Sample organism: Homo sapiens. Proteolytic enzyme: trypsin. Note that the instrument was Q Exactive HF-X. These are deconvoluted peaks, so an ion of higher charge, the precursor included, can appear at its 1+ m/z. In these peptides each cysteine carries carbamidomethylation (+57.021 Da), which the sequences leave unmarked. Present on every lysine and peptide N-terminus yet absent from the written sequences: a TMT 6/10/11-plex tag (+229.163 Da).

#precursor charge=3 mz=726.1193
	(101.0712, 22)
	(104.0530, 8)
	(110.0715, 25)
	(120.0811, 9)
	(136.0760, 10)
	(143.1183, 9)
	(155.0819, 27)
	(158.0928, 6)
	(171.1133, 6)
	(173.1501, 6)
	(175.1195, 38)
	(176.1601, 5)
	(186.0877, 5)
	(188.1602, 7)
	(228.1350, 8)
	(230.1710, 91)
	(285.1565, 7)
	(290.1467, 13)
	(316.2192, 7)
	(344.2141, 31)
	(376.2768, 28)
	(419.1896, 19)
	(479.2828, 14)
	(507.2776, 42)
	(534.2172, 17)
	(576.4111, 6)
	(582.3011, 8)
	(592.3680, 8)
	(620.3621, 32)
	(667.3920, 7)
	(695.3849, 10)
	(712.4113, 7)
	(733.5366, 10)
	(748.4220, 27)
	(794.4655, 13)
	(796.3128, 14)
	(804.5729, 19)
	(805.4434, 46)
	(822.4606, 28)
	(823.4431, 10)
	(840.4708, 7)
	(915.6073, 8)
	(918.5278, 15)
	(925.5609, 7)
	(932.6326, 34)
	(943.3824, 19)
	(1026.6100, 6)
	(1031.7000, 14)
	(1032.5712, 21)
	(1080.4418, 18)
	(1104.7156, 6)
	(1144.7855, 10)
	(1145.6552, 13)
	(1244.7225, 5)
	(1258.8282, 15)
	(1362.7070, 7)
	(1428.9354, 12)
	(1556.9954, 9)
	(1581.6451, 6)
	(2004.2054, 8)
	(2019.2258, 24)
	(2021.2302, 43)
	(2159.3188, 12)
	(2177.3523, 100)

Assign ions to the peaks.
m/z 376.2768: y1
m/z 733.5366: y2
m/z 804.5729: y3
m/z 932.6326: y4
m/z 1031.7000: y5
m/z 1144.7855: y6
m/z 1258.8282: y7
m/z 1428.9354: y9
m/z 1556.9954: y10
m/z 344.2141: b1
m/z 507.2776: b2
m/z 620.3621: b3
m/z 748.4220: b4
m/z 805.4434: b5
m/z 918.5278: b6
m/z 1032.5712: b7
m/z 1145.6552: b8
m/z 1244.7225: b9
m/z 915.6073: y4-NH3
m/z 316.2192: a1
m/z 479.2828: a2
m/z 592.3680: a3
m/z 285.1565: int. GIN
m/z 101.0712: immonium Q
m/z 136.0760: immonium Y
m/z 230.1710: whole tag

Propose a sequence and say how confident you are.
NYIQGINLVQAKK [99%]

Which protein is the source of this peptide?
Large ribosomal subunit protein bL12m (MRPL12, P52815), residues 151 to 163.

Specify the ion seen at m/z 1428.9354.
m/z 1428.9354 is labelled y9, which refers to the last 9 residues (GINLVQAKK), charge 1+.

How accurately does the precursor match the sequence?
Theoretical m/z = 726.1189, thus error = +0.6 ppm.

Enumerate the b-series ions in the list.
b1, b2, b3, b4, b5, b6, b7, b8 and b9.